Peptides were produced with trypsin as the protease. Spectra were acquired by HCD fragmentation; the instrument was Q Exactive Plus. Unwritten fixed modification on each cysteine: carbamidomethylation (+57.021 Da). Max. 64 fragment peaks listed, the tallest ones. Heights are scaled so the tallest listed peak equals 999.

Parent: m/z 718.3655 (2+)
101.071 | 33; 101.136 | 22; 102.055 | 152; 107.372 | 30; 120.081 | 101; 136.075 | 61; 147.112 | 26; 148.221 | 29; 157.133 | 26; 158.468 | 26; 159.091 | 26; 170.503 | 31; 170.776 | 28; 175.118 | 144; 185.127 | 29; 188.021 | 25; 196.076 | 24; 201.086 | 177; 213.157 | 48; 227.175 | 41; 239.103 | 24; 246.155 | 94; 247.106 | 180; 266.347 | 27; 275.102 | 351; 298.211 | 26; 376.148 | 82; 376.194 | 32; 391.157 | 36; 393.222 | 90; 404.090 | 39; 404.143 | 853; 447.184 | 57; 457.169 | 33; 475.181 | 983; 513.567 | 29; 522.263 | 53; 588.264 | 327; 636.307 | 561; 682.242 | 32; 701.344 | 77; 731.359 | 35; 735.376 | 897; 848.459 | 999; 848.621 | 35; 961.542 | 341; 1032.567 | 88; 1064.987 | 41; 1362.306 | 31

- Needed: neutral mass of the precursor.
  It is 1434.716 Da, since (m/z − 1.00728) × 2 gives that value.

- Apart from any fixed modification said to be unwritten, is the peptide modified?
  Yes. Modification list: cyclisation to pyroglutamate on the N-terminus.

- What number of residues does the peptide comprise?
  12 residues.

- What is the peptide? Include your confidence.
  (pyro)-QYEALLVNEFAR
Confidence: 99%

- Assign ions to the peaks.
  175.118 (y1 +R), 246.155 (y2 +A), 393.222 (y3 +F), 522.263 (y4 +E), 636.307 (y5 +N), 735.376 (y6 +V), 848.459 (y7 +L), 961.542 (y8 +L), 275.102 (b2 +(pyro)-QY), 404.143 (b3 +E), 475.181 (b4 +A), 588.264 (b5 +L), 701.344 (b6 +L), 376.194 (y3-NH3), 457.169 (b4-H2O), 247.106 (a2), 376.148 (a3), 447.184 (a4), 157.133 (internal AL-CO), 185.127 (internal AL), 201.086 (internal EA), 213.157 (internal LV), 227.175 (internal LL), 298.211 (internal ALL), 391.157 (internal NEF), 101.071 (imm(Q)), 102.055 (imm(E)), 120.081 (imm(F)), 136.075 (imm(Y))

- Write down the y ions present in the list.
  y1, y2, y3, y4, y5, y6, y7 and y8.

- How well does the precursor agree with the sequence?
  The calculated m/z comes out at 718.3644, for an error of +1.5 ppm.